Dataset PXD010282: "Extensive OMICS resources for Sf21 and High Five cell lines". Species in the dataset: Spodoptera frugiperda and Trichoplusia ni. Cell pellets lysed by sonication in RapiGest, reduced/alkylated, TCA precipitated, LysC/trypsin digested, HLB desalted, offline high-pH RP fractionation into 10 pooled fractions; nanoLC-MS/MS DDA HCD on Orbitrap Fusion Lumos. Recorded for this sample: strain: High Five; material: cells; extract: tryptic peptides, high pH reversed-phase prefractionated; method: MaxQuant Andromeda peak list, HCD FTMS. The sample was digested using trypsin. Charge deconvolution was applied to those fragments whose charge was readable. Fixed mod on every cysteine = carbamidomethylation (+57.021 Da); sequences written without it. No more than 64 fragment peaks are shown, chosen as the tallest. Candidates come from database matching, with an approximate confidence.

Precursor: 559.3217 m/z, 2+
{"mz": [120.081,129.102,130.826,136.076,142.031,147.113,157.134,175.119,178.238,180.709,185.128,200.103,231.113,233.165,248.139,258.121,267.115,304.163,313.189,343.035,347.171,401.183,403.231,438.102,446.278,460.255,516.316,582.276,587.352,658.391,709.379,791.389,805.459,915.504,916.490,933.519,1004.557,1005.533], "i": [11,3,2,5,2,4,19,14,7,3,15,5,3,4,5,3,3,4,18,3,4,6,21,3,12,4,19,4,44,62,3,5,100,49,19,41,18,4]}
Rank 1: LAQFAALVER
Est. probability: 99%
Modifications: none | Mass error: -0.3 ppm | Intensity explained: 85% | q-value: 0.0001 | Protein match: Disks large-associated protein 5 (LOC113498094, A0A7E5VZM5) | Protein positions: 422-431 | Taxon: Trichoplusia ni | Precursor neutral mass: 1116.629 Da | Residues the ladder does not order: none
Fragment ions: {"F immonium": 120.081, "a2": 157.134, "y1": 175.119, "b2": 185.128, "internal AQ": 200.103, "y2": 304.163, "b3": 313.189, "internal AQF": 347.171, "y3": 403.231, "b4": 460.255, "y4": 516.316, "y5": 587.352, "y6": 658.391, "y7": 805.459, "y8-H2O": 915.504, "y8-NH3": 916.490, "y8": 933.519, "y9": 1004.557}